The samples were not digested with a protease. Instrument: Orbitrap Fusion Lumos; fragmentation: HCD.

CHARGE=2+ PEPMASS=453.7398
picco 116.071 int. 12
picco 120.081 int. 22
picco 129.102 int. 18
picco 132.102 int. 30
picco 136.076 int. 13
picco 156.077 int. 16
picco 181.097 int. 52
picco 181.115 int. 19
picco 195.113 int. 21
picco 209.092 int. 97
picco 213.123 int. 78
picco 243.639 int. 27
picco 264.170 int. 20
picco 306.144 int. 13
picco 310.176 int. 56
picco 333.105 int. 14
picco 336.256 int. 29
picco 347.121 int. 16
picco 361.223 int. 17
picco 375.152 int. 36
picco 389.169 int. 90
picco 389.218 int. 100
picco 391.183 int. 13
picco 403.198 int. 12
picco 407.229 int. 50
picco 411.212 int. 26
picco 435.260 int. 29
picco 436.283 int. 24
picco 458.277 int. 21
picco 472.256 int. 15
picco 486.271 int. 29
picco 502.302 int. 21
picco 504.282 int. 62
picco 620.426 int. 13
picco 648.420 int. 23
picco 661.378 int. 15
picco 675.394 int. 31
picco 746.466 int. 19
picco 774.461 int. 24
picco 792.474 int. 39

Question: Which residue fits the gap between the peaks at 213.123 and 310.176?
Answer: It works out to 97.053, which fits proline (P) (residue mass 97.053).

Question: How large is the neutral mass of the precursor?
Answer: 905.465 Da, where the mass equals 2 times (m/z − 1.00728).

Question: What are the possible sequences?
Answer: [-17.0265]-QPPPPPPPP (near certain, 99%)

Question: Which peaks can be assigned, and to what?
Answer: 116.071 [y(1)]; 181.097 [a(2)]; 195.113 [y(2)-H2O]; 209.092 [b(2)]; 213.123 [y(2)]; 306.144 [b(3)]; 310.176 [y(3)]; 389.218 [y(4)-H2O]; 403.198 [b(4)]; 407.229 [y(4)]; 486.271 [PPPPP internal]; 504.282 [y(5)]

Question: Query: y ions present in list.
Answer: y1, y2, y3, y4 and y5.

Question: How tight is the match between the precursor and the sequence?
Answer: The calculated m/z comes out at 453.7396, for an error of +0.4 ppm.

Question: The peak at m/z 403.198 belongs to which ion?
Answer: That peak, m/z 403.198, is b(4): the first 4 residues (QPPP), charge 1+.